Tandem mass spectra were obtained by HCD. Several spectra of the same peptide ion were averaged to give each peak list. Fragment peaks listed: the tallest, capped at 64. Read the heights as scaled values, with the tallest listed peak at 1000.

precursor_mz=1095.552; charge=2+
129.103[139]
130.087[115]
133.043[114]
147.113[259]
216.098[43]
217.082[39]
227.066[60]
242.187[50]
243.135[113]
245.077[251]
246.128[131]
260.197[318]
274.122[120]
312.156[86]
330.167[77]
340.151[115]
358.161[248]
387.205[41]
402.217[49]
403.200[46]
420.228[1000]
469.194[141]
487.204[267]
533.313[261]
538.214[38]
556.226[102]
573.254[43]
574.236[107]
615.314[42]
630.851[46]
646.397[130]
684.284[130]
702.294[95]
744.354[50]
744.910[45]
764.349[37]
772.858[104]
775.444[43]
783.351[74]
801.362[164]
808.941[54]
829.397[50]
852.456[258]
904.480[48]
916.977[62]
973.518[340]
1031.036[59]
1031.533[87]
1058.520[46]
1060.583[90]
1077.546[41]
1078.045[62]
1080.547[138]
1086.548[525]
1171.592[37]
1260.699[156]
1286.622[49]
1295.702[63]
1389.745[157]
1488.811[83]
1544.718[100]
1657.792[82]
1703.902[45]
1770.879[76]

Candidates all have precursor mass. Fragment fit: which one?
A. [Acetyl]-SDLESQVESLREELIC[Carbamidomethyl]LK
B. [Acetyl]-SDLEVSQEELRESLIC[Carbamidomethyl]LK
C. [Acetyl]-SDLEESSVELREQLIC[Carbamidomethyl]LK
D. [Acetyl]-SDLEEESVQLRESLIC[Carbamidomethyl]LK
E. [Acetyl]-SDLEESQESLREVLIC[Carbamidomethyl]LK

Selected: A, [Acetyl]-SDLESQVESLREELIC[Carbamidomethyl]LK. b and y ion matches: 31 for A, 22 for B, 18 for C, 18 for D and 18 for E.

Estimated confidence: 0.99
Peak labels: 147.11 y1 +K; 260.20 y2 +L; 420.23 y3 +C[Carbamidomethyl]; 533.31 y4 +I; 646.40 y5 +L; 775.44 y6 +E; 904.48 y7 +E; 1060.58 y8 +R; 1260.70 y10 +SL; 630.85 y10^2; 1389.75 y11 +E; 1488.81 y12 +V; 744.91 y12^2; 808.94 y13^2 +Q; 1703.90 y14 +S; 852.46 y14^2; 916.98 y15^2 +E; 973.52 y16^2 +L; 1031.04 y17^2 +D; 245.08 b2 +[Acetyl]-SD; 358.16 b3 +L; 487.20 b4 +E; 574.24 b5 +S; 702.29 b6 +Q; 801.36 b7 +V; 1286.62 b11; 1544.72 b13 +EE; 772.86 b13^2; 1657.79 b14 +L; 829.40 b14^2; 1770.88 b15 +I; 129.10 y1-H2O; 130.09 y1-NH3; 242.19 y2-H2O; 402.22 y3-H2O; 403.20 y3-NH3; 227.07 b2-H2O; 340.15 b3-H2O; 469.19 b4-H2O; 556.23 b5-H2O; 684.28 b6-H2O; 783.35 b7-H2O; 764.35 b13-NH3^2; 217.08 a2; 330.17 a3; 1086.55 p-H2O^2; 216.10 internal SQ; 243.14 internal LE; 246.13 internal IC[Carbamidomethyl]-CO; 274.12 internal IC[Carbamidomethyl]; 387.21 internal LIC[Carbamidomethyl]; 133.04 imm(C(cam)); 1031.53 y17^2+i